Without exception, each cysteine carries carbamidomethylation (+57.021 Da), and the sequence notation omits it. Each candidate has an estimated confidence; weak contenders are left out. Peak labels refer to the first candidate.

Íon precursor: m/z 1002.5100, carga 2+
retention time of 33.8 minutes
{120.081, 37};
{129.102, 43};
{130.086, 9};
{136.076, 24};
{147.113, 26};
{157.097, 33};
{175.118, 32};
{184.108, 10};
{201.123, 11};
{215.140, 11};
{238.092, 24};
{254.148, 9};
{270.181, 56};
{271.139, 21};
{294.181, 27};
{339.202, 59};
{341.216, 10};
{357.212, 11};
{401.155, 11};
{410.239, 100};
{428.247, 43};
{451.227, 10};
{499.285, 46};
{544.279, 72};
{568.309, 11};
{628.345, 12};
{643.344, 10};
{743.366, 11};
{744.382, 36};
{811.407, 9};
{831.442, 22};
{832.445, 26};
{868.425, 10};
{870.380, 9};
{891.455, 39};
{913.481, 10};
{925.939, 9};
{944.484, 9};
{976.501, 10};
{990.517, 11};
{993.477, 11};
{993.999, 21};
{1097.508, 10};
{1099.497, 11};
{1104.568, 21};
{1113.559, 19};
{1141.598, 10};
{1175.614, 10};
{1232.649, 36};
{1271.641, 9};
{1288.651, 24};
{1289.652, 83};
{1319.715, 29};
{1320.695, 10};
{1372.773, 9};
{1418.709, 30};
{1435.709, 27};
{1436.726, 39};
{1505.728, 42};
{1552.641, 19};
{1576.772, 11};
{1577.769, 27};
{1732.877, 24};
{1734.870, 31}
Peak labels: 120.081 imm. F | 129.102 a1 | 130.086 y1-NH3 | 136.076 imm. Y | 147.113 y1 | 157.097 b1 | 201.123 int(IS) | 270.181 b2 | 294.181 y2 | 339.202 b3-H2O | 357.212 b3 | 410.239 b4-H2O | 428.247 b4 | 499.285 b5 | 544.279 y4 | 568.309 b6-H2O | 643.344 y5 | 744.382 y6 | 811.407 b9-H2O | 891.455 y7 | 990.517 y8 | 993.999 parent-NH3^2 | 1104.568 y9 | 1113.559 b12 | 1175.614 y10 | 1232.649 y11 | 1271.641 y12-H2O | 1289.652 y12 | 1418.709 y13 | 1505.728 y14 | 1576.772 y15
Likeliest peptide: [Carbamyl]-IISAASEGGANVFTVSYFK
How sure: firm, 99%
Formula: C91H138N22O29
Theoretical neutral mass: 2003.0000 Da
Bond coverage: 17 of 18
Organism: Homo sapiens

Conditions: This one is from Homo sapiens. Experimental condition: run type: fraction series; strain: HEK293; material: cells; fraction: 05. Enzymatic digestion was performed using trypsin. Fragment ions were generated by HCD.